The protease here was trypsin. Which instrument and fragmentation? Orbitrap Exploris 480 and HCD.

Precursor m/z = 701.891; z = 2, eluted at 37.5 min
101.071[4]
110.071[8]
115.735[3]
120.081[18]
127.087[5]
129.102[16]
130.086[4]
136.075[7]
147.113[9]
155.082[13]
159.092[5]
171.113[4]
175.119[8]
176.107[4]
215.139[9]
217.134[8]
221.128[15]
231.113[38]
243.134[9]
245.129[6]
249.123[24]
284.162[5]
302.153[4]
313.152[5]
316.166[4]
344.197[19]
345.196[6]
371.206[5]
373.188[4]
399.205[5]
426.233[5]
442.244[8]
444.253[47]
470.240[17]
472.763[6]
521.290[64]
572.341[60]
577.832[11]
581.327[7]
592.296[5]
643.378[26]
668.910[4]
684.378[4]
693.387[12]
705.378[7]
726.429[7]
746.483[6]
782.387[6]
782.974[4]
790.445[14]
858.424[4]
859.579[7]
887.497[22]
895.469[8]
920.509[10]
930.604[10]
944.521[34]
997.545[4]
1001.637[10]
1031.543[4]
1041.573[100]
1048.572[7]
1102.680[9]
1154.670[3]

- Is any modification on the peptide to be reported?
  No, there is none to report.

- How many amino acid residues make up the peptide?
  It has 13 residues.

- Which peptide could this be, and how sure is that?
  FTIPGPFAPSQLK, 0.99

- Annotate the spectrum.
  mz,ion
101.071,immonium Q
120.081,immonium F
127.087,int. PG-28
129.102,y1-18
130.086,y1-17
147.113,y1
155.082,int. PG
215.139,int. TI
217.134,int. PF-28
221.128,a2
231.113,b2-18
245.129,int. PF
249.123,b2
313.152,int. PSQ
316.166,int. PFA
344.197,b3-18
373.188,int. GPFA
399.205,int. PGPF
426.233,int. PSQL
444.253,y8^2
470.240,int. PGPFA
472.763,y9^2
521.290,y10^2
572.341,y5
577.832,y11^2
643.378,y6
790.445,y7
887.497,y8
944.521,y9
1041.573,y10

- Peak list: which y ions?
  y1, y5, y6, y7, y8, y9, y10 and y11.

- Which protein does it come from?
  non-specific serine/threonine protein kinase (Amuc_0080, B2ULD6), residues 824 to 836.